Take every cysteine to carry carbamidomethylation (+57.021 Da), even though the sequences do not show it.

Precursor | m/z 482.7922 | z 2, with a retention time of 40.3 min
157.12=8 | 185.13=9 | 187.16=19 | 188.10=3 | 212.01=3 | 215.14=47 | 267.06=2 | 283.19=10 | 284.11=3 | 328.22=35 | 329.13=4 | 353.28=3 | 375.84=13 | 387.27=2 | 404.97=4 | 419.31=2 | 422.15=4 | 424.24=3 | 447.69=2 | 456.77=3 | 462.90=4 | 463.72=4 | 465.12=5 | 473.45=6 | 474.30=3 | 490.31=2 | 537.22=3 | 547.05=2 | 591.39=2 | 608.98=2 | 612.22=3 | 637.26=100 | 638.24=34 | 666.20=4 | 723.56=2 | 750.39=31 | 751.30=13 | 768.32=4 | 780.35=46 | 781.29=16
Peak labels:
- 157.12: a2+
- 185.13: b2+
- 424.24: y4+
- 537.22: y5+
- 612.22: b7+
- 666.20: y6+
- 780.35: y8+
- 781.29: y8+ isotope
Candidates, best first: {"AIGGELASIK(+6)": "fairly high, 90%"}
Modifications: a heavy SILAC label on K10
Molecular formula: C36[13C]6H75N11O14
Intensity explained: 20%
Backbone bonds with an ion: 5 of 9
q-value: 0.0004
Species: Mus musculus
Residues whose order the peaks leave open: A1-I2, S8-K10

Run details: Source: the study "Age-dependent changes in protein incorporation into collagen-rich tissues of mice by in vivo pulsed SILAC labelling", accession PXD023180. Species: Mus musculus. Experimental condition: treatment: pulsed SILAC heavy lysine diet. Proteins were cut into peptides with trypsin. Fragmentation was carried out by CID. Fragments were measured at unit resolution, so match them within 0.5 m/z.